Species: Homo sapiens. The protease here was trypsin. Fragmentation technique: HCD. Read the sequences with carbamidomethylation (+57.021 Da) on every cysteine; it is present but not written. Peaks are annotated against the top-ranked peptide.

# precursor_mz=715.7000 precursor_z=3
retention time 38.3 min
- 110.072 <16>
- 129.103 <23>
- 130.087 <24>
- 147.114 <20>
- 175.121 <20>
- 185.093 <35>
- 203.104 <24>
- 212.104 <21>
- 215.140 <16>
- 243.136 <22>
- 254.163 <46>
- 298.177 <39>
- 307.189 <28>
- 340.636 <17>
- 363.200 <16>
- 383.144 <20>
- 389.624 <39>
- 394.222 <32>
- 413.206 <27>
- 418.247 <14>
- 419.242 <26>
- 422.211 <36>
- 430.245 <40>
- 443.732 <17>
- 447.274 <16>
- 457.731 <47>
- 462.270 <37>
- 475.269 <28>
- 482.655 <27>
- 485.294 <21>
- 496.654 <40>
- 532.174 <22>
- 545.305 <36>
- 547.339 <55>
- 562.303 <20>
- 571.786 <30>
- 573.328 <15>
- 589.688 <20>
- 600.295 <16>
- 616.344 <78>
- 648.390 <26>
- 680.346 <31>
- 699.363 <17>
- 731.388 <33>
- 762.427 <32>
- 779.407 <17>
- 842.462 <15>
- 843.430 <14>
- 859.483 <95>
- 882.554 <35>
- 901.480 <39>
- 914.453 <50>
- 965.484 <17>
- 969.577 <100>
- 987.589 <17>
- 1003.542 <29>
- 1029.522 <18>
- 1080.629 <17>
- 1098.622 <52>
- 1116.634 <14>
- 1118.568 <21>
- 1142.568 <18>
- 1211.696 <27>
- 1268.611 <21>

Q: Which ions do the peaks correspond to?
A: {"147.114": "y1", "547.339": "y4", "648.390": "y5", "762.427": "y6", "859.483": "y7", "430.245": "y7 2+", "1003.542": "y9", "1118.568": "y10", "475.269": "b4", "562.303": "b5", "699.363": "b6", "422.211": "b8 2+", "914.453": "b9", "457.731": "b9 2+", "1142.568": "b11", "571.786": "b11 2+", "600.295": "b12 2+", "129.103": "y1-H2O", "130.087": "y1-NH3", "842.462": "y7-NH3", "413.206": "b8-H2O 2+", "1268.611": "b13-H2O", "447.274": "a4", "110.072": "imm. H"}

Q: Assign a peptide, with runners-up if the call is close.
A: (pyro)-QLLHSHSGALDGSPNTPFRK
P(correct): 0.99

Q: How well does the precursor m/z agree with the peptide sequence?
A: The calculated m/z comes out at 715.6994, for an error of +0.9 ppm.

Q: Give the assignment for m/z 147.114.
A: At m/z 147.114: y1, corresponding to the last residue (K), charge 1+.

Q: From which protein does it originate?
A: Transcription factor SOX-13 (SOX13, Q9UN79), residues 359 to 378.